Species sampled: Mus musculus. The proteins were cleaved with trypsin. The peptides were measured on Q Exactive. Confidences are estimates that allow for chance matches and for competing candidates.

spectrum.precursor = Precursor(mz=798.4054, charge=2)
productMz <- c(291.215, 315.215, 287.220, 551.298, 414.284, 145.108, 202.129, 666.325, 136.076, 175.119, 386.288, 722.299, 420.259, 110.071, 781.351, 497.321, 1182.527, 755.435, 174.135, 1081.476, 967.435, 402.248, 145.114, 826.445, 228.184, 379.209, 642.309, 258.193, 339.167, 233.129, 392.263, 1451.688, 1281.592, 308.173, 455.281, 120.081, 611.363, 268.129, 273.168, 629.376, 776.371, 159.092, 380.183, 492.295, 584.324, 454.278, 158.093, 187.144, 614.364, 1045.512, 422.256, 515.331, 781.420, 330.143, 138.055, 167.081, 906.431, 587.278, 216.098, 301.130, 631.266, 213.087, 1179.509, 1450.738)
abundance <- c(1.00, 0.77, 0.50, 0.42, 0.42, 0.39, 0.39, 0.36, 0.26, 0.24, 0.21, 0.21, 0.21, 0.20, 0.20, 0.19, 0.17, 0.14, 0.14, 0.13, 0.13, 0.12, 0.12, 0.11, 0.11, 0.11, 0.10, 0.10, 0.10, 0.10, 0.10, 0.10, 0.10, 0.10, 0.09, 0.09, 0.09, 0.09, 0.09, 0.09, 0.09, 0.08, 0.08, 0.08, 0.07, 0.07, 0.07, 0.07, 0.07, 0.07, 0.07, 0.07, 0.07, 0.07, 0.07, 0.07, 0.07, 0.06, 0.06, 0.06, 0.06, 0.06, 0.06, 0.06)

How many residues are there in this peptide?
It contains 11 residues.

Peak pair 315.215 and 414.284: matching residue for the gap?
The distance between the peaks is 99.069, which fits the residue mass of valine (V), 99.068.

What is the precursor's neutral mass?
Subtract 1.00728 from the m/z and multiply the result by 2: 1594.796 Da.

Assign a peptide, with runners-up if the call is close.
(itraq4)-GIVTNWDDMEK(itraq4)
Estimated probability: 99%

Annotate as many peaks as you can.
145.108 (intact tag), 159.092 (imm. W), 174.135 (a1), 202.129 (b1), 216.098 (internal-TN), 287.220 (a2), 291.215 (y1), 301.130 (internal-NW), 315.215 (b2), 386.288 (a3), 402.248 (y2-H2O), 414.284 (b3), 420.259 (y2), 497.321 (b4-H2O), 515.331 (b4), 551.298 (y3), 611.363 (b5-H2O), 629.376 (b5), 666.325 (y4), 781.351 (y5), 967.435 (y6), 1045.512 (b8), 1081.476 (y7), 1182.527 (y8), 1281.592 (y9)